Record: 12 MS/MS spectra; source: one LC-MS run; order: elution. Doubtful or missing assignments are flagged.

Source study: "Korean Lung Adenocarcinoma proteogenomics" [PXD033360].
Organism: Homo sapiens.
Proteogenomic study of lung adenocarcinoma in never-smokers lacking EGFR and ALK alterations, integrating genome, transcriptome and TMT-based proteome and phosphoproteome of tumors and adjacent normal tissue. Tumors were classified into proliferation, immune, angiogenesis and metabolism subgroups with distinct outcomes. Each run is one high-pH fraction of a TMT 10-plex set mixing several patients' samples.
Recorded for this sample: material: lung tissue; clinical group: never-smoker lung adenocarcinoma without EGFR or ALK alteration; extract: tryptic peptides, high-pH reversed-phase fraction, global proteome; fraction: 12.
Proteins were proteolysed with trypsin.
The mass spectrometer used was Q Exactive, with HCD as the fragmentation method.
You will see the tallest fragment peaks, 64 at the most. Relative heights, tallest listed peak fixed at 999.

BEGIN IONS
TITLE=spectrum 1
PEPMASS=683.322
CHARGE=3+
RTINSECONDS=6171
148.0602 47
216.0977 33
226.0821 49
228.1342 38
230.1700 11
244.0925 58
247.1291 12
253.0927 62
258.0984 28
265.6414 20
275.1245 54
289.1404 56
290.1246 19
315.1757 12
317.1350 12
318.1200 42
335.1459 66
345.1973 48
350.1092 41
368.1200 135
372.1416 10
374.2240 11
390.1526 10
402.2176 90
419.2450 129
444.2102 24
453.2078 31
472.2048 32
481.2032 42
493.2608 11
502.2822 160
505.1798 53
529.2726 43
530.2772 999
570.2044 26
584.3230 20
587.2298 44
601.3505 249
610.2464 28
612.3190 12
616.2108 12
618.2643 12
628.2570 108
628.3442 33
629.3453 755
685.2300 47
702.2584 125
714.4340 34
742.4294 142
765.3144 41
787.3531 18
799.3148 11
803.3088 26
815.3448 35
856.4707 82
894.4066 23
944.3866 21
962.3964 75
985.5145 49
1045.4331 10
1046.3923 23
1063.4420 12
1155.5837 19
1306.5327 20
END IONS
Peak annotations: 530.28 = b3+ | 629.35 = b4+ | 601.35 = a4+ | 502.28 = a3+ | 742.43 = b5+ | 368.12 = int(HDD) | 628.26 = y5+ | 402.22 = b2+ | 856.47 = b6+ | 962.40 = y8+ | 335.15 = int(S[-18.0106]QH) | 253.09 = int(HD) | 244.09 = int(NE) | 275.12 = int(HH) | 505.18 = int(HHDD) | 226.08 = int(NE-H2O) | 985.51 = b7+ | 345.20 = b1+ | 148.06 = y1+ | 481.20 = int(HDDL) | 765.31 = y6+ | 228.13 = int(QV) | 714.43 = a5+ | 216.10 = int(NE-CO) | 472.20 = int(S[-18.0106]QHH) | 610.25 = y5-H2O+ | 894.41 = b14++ | 944.39 = y8-H2O+ | 1306.53 = y11+ | 1155.58 = b9+ | 612.32 = b4-NH3+ | 317.14 = int(S[-18.0106]QH-H2O) | 247.13 = int(HH-CO) | 1063.44 = y9+ | 230.17 = intact tag | 374.22 = a2+ | 1045.43 = y9-H2O+ | 390.15 = int(HHD)
Possible sequences:
1. [+229.1629]-DGQVINETS[-18.0106]QHHDDLE | 90%
PTMs: a TMT 6/10/11-plex tag on the N-terminus and dehydration on S9 | Cleavages seen: 13 of 15 | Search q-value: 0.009 | Species: Homo sapiens | Residues whose order the peaks leave open: H12-D14

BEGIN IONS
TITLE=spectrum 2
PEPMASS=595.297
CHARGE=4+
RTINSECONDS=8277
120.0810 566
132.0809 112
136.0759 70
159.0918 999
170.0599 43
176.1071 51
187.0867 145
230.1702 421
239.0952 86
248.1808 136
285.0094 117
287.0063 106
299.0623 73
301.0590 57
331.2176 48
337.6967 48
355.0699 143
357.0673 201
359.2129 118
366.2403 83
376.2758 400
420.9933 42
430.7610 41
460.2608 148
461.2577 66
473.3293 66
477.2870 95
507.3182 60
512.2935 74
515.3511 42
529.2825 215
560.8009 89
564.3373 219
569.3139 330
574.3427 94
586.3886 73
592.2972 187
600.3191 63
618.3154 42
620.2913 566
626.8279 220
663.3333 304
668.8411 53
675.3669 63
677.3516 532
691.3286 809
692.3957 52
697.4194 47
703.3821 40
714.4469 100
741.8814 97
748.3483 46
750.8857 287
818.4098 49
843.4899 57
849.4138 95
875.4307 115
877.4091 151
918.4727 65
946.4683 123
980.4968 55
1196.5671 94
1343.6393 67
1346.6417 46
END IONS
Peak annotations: 159.09 = imm(W) | 691.33 = b4+ | 120.08 = imm(F) | 620.29 = b3+ | 677.35 = y9++ | 230.17 = intact tag | 376.28 = y1+ | 569.31 = y7++ | 663.33 = a4+ | 750.89 = y10++ | 626.83 = y8++ | 592.30 = a3+ | 877.41 = b5+ | 460.26 = b2+ | 359.21 = b1+ | 714.45 = y4-NH3+ | 741.88 = y10-H2O++ | 849.41 = a5+ | 560.80 = y7-NH3++ | 366.24 = y4++ | 512.29 = y6++ | 586.39 = y3-NH3+ | 136.08 = imm(Y) | 843.49 = y5-NH3+ | 668.84 = y9-NH3++ | 331.22 = a1+ | 618.32 = y8-NH3++ | 515.35 = y2-NH3+ | 430.76 = y5++
Possible sequences:
1. [+229.1629]-ETC[+57.0215]AWFTDNYEQARK[+229.1629] as its M+1 isotope | 99%
PTMs: a TMT 6/10/11-plex tag on the N-terminus, carbamidomethylation on C3 and a TMT 6/10/11-plex tag on K15 | Cleavages seen: 12 of 14 | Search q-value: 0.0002 | Species: Homo sapiens | Residues whose order the peaks leave open: Q12-R14

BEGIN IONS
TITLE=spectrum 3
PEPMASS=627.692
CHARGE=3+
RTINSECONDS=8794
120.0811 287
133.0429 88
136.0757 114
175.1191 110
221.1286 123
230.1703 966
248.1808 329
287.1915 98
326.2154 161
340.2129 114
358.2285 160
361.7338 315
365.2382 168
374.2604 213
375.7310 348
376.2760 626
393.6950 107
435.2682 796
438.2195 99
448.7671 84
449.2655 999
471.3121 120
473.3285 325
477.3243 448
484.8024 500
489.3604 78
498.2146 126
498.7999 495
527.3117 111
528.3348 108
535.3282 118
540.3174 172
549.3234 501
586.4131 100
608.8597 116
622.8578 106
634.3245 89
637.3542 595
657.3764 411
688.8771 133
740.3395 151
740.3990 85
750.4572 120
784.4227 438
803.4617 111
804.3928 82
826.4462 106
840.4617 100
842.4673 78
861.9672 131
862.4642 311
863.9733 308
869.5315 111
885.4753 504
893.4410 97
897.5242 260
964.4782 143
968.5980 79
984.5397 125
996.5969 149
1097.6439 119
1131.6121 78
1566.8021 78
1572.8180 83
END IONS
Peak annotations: no ion series assigned
Possible sequences: none found

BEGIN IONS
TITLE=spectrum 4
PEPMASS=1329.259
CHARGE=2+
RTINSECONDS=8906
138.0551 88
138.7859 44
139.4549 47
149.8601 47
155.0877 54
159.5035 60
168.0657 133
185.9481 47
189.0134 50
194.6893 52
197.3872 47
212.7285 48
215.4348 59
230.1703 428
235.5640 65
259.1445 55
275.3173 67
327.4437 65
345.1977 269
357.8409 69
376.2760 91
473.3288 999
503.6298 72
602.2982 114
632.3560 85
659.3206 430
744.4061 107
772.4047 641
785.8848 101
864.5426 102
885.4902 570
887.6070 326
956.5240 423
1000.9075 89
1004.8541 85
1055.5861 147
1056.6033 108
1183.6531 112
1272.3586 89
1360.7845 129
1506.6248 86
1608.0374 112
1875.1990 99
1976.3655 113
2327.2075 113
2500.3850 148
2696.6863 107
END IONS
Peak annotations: 473.33 = y2+ | 772.40 = b6+ | 885.49 = b7+ | 659.32 = b5+ | 230.17 = intact tag | 956.52 = b8+ | 887.61 = y4+ | 345.20 = b1+ | 1055.59 = b9+ | 1360.78 = y8+ | 602.30 = b4+ | 1183.65 = b10+ | 744.41 = a6+ | 376.28 = y1+
Possible sequences:
1. [+229.1629]-DAGEGLLAVQITDQEGK[+229.1629]PK[+229.1629] as its M+1 isotope | 99%
PTMs: a TMT 6/10/11-plex tag on the N-terminus, a TMT 6/10/11-plex tag on K17 and a TMT 6/10/11-plex tag on K19 | Cleavages seen: 12 of 18 | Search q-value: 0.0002 | Species: Homo sapiens | Residues whose order the peaks leave open: A2-E4, T12-E15, G16-K17

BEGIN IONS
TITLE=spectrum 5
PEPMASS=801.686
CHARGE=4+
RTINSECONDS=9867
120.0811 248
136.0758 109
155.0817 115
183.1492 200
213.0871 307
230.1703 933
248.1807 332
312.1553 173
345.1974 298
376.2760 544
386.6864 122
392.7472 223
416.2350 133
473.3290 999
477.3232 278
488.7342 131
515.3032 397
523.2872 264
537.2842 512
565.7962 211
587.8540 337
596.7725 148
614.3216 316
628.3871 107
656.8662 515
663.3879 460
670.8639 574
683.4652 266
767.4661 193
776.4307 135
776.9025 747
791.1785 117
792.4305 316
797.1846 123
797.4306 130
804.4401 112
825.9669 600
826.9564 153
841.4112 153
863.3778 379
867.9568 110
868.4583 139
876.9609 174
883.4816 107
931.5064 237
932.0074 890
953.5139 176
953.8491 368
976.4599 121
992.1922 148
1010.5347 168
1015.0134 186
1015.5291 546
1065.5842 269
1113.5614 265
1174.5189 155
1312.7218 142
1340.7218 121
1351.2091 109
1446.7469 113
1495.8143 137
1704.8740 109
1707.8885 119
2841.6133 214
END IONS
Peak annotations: 230.17 = intact tag | 932.01 = y14++ | 776.90 = b12++ | 825.97 = y12++ | 670.86 = b10++ | 376.28 = y1+ | 537.28 = b7++ | 663.39 = y4+ | 515.30 = b3+ | 953.85 = y23+++ isotope | 587.85 = y8++ | 614.32 = b9++ | 792.43 = y5+ | 213.09 = int(PD) | 345.20 = b1+ | 477.32 = y2+ | 1065.58 = y17++ | 1113.56 = b8-NH3+ | 120.08 = imm(F) | 931.51 = y6-NH3+ | 392.75 = b5++ | 565.80 = b8++ | 767.47 = b5-NH3+ | 1015.01 = b16++ | 953.51 = y23+++ | 876.96 = b14++ | 312.16 = int(PDV) | 1312.72 = a10+ | 868.46 = b14-H2O++ isotope | 776.43 = y11++ | 416.24 = b2+ | 797.43 = prec-NH3++++ isotope | 797.18 = prec-NH3++++ | 1340.72 = b10+ | 155.08 = int(GP) | 804.44 = b19+++ | 867.96 = b14-H2O++ | 628.39 = b4+ | 883.48 = y13++
Possible sequences:
1. [+229.1629]-DAVLRC[+57.0215]EGPIPDVTFELLREGETK[+229.1629] as its M+1 isotope | 99%
PTMs: a TMT 6/10/11-plex tag on the N-terminus, carbamidomethylation on C6 and a TMT 6/10/11-plex tag on K24 | Cleavages seen: 18 of 23 | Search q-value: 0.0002 | Species: Homo sapiens | Residues whose order the peaks leave open: C6-E7, F15-E16, L17-R19, G21-E22

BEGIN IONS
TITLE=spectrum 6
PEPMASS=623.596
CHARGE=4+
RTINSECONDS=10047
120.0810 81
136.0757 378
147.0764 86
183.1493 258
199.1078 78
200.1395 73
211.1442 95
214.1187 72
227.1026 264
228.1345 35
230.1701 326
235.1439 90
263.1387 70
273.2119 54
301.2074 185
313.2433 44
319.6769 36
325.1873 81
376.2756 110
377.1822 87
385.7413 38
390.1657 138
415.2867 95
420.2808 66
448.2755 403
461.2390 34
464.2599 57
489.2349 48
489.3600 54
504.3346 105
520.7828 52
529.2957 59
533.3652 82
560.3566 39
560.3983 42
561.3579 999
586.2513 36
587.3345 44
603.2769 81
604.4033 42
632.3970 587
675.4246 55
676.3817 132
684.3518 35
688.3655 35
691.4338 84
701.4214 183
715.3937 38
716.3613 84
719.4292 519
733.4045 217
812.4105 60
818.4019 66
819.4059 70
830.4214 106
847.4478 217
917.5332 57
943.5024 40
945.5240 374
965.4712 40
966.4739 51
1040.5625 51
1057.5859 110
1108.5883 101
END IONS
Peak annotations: 561.36 = b3+ | 632.40 = b4+ | 719.43 = b5+ | 448.28 = b2+ | 136.08 = imm(Y) | 945.52 = b7+ | 230.17 = intact tag | 227.10 = int(PE) | 183.15 = int(LP-CO) | 847.45 = y6+ | 733.40 = y5+ | 301.21 = b1+ | 701.42 = b5-H2O+ | 390.17 = int(PEY) | 676.38 = y4+ | 1057.59 = y8+ | 830.42 = y6-NH3+ | 504.33 = y2+ | 1108.59 = b8+ | 415.29 = int(GK[+229.1629]) | 211.14 = int(LP) | 235.14 = int(YV-CO) | 377.18 = int(YVN) | 147.08 = y1+ | 691.43 = a5+ | 716.36 = int(PEYVNL) | 533.37 = a3+ | 120.08 = imm(F) | 603.28 = int(PEYVN) | 325.19 = int(NLP) | 199.11 = int(PE-CO) | 200.14 = int(NL-CO) | 214.12 = int(VN) | 263.14 = int(YV) | 420.28 = a2+ | 529.30 = y8++ | 917.53 = a7+ | 273.21 = a1+ | 520.78 = y8-NH3++ | 1040.56 = y8-NH3+ | 489.23 = int(PEYV) | 587.33 = int(GN[+0.9840]GK[+229.1629]) | 604.40 = a4+ | 943.50 = y7-NH3+ | 228.13 = int(NL)
Possible sequences:
1. [+229.1629]-AFLASPEYVNLPINGN[+0.9840]GK[+229.1629]Q | 90%
PTMs: a TMT 6/10/11-plex tag on the N-terminus, deamidation on N16 and a TMT 6/10/11-plex tag on K18 | Cleavages seen: 13 of 18 | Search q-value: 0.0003 | Species: Homo sapiens | Residues whose order the peaks leave open: P6-E7, V9-L11, P12-I13, N16-G17

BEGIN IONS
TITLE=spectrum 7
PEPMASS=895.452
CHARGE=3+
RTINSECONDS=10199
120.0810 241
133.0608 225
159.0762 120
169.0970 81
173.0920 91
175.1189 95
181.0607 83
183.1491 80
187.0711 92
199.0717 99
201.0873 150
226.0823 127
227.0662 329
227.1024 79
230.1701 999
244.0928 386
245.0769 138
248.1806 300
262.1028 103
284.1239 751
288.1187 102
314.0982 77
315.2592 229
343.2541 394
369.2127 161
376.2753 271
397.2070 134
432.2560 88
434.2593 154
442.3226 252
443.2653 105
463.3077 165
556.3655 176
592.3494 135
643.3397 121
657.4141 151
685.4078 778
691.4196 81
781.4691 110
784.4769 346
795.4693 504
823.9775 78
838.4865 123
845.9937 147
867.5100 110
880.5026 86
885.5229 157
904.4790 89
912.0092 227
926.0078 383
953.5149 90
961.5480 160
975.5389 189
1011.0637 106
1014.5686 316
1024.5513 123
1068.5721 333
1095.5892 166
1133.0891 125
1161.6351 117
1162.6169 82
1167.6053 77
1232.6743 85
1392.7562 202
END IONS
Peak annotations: 230.17 = intact tag | 685.41 = b4+ | 795.47 = b10++ | 343.25 = b1+ | 244.09 = y2-H2O+ | 926.01 = b12++ | 784.48 = b5+ | 1068.57 = b15++ | 1014.57 = b7+ | 442.32 = b2+ | 120.08 = imm(F) | 315.26 = a1+ | 133.06 = y1+ | 975.54 = b13++ | 556.37 = b3+ | 885.52 = b6+ | 657.41 = a4+ | 201.09 = int(AE) | 845.99 = b11++ | 245.08 = y2-NH3+ | 1133.09 = b16++ | 159.08 = int(SA) | 1161.64 = b8+ | 867.51 = b6-H2O+ | 1011.06 = b14++ | 262.10 = y2+ | 288.12 = int(ESA) | 187.07 = int(AD) | 173.09 = int(AE-CO) | 1232.67 = b9+ | 1167.61 = b17-H2O++
Possible sequences:
1. [+229.1629]-LVNEVTEFAK[+229.1629]TC[+57.0215]VADESAEN | 99%
PTMs: a TMT 6/10/11-plex tag on the N-terminus, a TMT 6/10/11-plex tag on K10 and carbamidomethylation on C12 | Cleavages seen: 18 of 19 | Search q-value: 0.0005 | Species: Homo sapiens | Residues whose order the peaks leave open: S17-A18

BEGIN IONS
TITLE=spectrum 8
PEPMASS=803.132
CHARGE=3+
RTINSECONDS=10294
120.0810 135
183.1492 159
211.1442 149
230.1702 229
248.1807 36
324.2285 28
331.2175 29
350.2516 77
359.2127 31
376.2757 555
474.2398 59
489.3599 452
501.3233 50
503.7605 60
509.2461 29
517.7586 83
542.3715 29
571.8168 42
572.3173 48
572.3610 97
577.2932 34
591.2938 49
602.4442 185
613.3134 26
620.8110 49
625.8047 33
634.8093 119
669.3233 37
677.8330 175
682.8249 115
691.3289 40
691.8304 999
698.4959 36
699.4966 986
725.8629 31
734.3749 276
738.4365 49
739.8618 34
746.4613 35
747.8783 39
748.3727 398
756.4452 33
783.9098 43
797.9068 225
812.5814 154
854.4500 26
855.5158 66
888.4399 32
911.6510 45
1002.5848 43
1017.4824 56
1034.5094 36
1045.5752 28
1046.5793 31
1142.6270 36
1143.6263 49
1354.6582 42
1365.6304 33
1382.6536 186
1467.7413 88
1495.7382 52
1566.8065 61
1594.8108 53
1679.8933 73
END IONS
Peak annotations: 691.83 = b9++ | 699.50 = y4+ | 376.28 = y1+ | 489.36 = y2+ | 748.37 = b10++ | 230.17 = intact tag | 797.91 = b11++ | 1382.65 = b9+ | 602.44 = y3+ | 183.15 = int(IP-CO) | 812.58 = y5+ | 211.14 = int(IP) | 120.08 = imm(F) | 634.81 = b8++ | 682.82 = b9-H2O++ | 1467.74 = a10+ | 517.76 = b6++ | 350.25 = y4++ | 1566.81 = a11+ | 474.24 = b2+ | 1017.48 = b6-NH3+ | 1594.81 = b11+ | 1495.74 = b10+ | 591.29 = b7++ | 911.65 = y6+ | 1354.66 = a9+ | 1034.51 = b6+ | 739.86 = b10-NH3++ | 1365.63 = b9-NH3+ | 625.80 = b8-H2O++ | 888.44 = b5-NH3+ | 359.21 = b1+ | 331.22 = a1+ | 509.25 = b6-NH3++ | 324.23 = int(IPL) | 854.45 = b12++ | 613.31 = b3-NH3+
Possible sequences:
1. [+229.1629]-EDRFQEFSNIVIPLIK[+229.1629] as its M+1 isotope | 99%
PTMs: a TMT 6/10/11-plex tag on the N-terminus and a TMT 6/10/11-plex tag on K16 | Cleavages seen: 12 of 15 | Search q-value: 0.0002 | Species: Homo sapiens | Residues whose order the peaks leave open: R3-E6

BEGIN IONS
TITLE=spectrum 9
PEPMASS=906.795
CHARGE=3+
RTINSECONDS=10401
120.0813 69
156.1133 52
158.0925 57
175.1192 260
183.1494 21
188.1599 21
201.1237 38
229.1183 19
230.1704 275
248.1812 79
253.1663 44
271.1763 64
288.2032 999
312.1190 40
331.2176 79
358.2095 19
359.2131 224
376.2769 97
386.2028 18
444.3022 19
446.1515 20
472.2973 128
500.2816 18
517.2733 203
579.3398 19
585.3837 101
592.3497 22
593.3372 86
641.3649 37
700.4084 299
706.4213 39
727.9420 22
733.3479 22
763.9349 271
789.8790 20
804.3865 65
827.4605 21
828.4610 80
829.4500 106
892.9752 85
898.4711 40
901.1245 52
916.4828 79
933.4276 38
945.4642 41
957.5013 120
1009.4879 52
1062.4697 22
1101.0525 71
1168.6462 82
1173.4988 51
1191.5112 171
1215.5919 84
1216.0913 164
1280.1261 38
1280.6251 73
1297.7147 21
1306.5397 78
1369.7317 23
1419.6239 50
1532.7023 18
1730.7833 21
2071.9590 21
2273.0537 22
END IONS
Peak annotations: 288.20 = y2+ | 700.41 = b4+ | 230.17 = intact tag | 763.93 = b11++ | 175.12 = y1+ | 359.21 = b1+ | 517.27 = y4+ | 1191.51 = y10+ | 1216.09 = b19++ isotope | 472.30 = b2+ | 957.50 = b14++ | 829.45 = b5+ | 585.38 = b3+ | 593.34 = b8++ | 892.98 = b13++ | 1215.59 = b19++ | 1168.65 = b8-NH3+ | 828.46 = b12++ | 331.22 = a1+ | 916.48 = b6+ | 1306.54 = y11+ | 1101.05 = b17++ | 804.39 = y7+ | 271.18 = y2-NH3+ | 158.09 = y1-NH3+ | 1009.49 = y17++ | 1173.50 = y10-H2O+ | 1419.62 = y12+ | 898.47 = b6-H2O+ | 706.42 = b10++ | 201.12 = int(SL) | 933.43 = y8+ | 641.36 = b9-NH3++ | 733.35 = y6+ | 1062.47 = y9+ | 446.15 = int(TDND) | 444.30 = a2+ | 229.12 = int(LD) | 1532.70 = y13+ | 386.20 = y3-NH3+
Possible sequences:
1. [+229.1629]-EILDESLRLLDEEEATDNDLR as its M+1 isotope | 99%
PTMs: a TMT 6/10/11-plex tag on the N-terminus | Cleavages seen: 17 of 20 | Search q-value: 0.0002 | Species: Homo sapiens | Residues whose order the peaks leave open: L7-R8, T16-D17, N18-D19

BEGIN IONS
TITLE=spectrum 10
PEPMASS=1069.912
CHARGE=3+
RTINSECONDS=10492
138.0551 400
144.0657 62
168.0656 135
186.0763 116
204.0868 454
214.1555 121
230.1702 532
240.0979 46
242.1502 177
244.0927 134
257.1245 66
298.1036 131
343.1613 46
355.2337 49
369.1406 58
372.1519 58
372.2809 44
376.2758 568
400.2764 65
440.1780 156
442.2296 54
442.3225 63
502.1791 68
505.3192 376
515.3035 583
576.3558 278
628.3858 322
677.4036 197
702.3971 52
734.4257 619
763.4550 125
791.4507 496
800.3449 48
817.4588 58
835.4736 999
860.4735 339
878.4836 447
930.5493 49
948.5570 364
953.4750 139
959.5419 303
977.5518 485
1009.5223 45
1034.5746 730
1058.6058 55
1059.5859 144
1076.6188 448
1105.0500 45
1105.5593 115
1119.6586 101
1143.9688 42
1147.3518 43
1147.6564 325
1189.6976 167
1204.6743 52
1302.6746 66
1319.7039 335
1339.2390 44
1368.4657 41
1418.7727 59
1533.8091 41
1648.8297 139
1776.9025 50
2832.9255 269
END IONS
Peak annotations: 835.47 = y6+ | 1034.57 = b8+ | 734.43 = y5+ | 515.30 = b3+ | 376.28 = y1+ | 230.17 = intact tag | 791.45 = b5+ | 977.55 = b7+ | 1076.62 = y8+ | 878.48 = b6+ | 505.32 = y2+ | 948.56 = y7+ | 860.47 = b6-H2O+ | 1319.70 = b11+ | 1147.66 = b9+ | 628.39 = b4+ | 959.54 = b7-H2O+ | 576.36 = y3+ | 677.40 = y4+ | 242.15 = int(QL) | 1189.70 = y9+ | 1059.59 = y8-NH3+ | 1648.83 = b14+ | 244.09 = int(DQ) | 763.46 = a5+ | 214.16 = int(QL-CO) | 1119.66 = a9+ | 257.12 = int(QQ) | 400.28 = b2+ | 1418.77 = b12+ | 817.46 = y6-H2O+ | 372.15 = int(DQQ) | 1058.61 = y8-H2O+ | 1204.67 = b10+ | 1776.90 = b15+ | 930.55 = y7-H2O+ | 355.23 = int(QLI) | 343.16 = int(GIGD) | 372.28 = a2+ | 1533.81 = b13+
Possible sequences:
1. [+229.1629]-GIDIYSVGIGDVDDQQLIQITGTAEK[+229.1629] as its M+1 isotope | 98%
PTMs: a TMT 6/10/11-plex tag on the N-terminus and a TMT 6/10/11-plex tag on K26 | Cleavages seen: 23 of 25 | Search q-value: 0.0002 | Species: Homo sapiens | Residues whose order the peaks leave open: G1-I2, Q16-L17

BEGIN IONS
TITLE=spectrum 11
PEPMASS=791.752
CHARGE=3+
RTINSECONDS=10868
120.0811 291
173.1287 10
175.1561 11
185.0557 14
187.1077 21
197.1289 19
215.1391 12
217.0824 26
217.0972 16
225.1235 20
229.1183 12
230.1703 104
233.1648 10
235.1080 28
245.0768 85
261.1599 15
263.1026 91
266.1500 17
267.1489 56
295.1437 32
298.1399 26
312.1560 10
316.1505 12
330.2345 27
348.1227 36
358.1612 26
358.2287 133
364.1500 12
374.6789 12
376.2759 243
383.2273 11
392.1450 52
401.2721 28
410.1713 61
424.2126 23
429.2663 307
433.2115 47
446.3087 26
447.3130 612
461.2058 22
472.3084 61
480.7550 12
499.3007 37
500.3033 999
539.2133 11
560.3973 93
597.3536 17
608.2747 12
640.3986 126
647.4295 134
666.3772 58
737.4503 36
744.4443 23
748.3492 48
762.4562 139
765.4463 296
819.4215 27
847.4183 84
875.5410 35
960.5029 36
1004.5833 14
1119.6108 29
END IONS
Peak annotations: 500.30 = b3+ | 447.31 = y2+ | 429.27 = b2+ | 120.08 = imm(F) | 376.28 = y1+ | 762.46 = y5+ | 647.43 = y4+ | 358.23 = b1+ | 230.17 = intact tag | 560.40 = y3+ | 263.10 = int(FD) | 245.08 = int(DE) | 847.42 = b6+ | 410.17 = int(FFD) | 472.31 = a3+ | 267.15 = int(FF-CO) | 392.15 = int(FDE) | 748.35 = b5+ | 348.12 = int(PC[+47.9847]V) | 960.50 = b7+ | 875.54 = y6+ | 295.14 = int(FF) | 1119.61 = y8+ | 401.27 = a2+ | 235.11 = int(FD-CO) | 330.23 = a1+ | 819.42 = a6+ | 298.14 = int(LDS-H2O) | 358.16 = int(DEL) | 217.08 = int(DE-CO) | 744.44 = y5-H2O+ | 461.21 = int(PC[+47.9847]VL) | 597.35 = b4+ | 261.16 = int(LF) | 1004.58 = y7+ | 608.27 = int(PC[+47.9847]VLF) | 316.15 = int(LDS) | 229.12 = int(LD) | 539.21 = int(FFDE) | 233.16 = int(LF-CO)
Possible sequences:
1. [+229.1629]-QAAPC[+47.9847]VLFFDELDSIAK[+229.1629] | 90%
PTMs: a TMT 6/10/11-plex tag on the N-terminus, trioxidation on C5 and a TMT 6/10/11-plex tag on K17 | Cleavages seen: 15 of 16 | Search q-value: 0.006 | Species: Homo sapiens | Residues whose order the peaks leave open: none

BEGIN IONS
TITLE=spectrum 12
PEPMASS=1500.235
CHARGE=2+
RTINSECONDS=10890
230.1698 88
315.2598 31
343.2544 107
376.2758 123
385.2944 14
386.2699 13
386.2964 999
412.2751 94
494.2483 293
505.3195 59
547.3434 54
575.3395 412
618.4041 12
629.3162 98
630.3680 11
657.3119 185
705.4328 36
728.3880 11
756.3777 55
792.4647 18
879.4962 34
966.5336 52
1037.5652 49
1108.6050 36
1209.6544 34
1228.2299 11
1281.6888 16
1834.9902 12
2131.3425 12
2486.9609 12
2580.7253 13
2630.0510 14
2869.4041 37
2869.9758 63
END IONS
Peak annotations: 494.25 = b2+ | 657.31 = b3+ | 376.28 = y1+ | 343.25 = b1+ | 629.32 = a3+ | 230.17 = intact tag | 505.32 = y2+ | 756.38 = b4+ | 966.53 = y7+ | 1037.57 = y8+ | 705.43 = y4+ | 1108.61 = y9+ | 1209.65 = y10+ | 879.50 = y6+ | 315.26 = a1+ | 792.46 = y5+ | 618.40 = y3+ | 728.39 = a4+
Possible sequences:
1. [+229.1629]-LC[+47.9847]YVALDFEQEMATAASSSSLEK[+229.1629] | 90%
PTMs: a TMT 6/10/11-plex tag on the N-terminus, trioxidation on C2 and a TMT 6/10/11-plex tag on K23 | Cleavages seen: 14 of 22 | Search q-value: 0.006 | Residues whose order the peaks leave open: A5-A13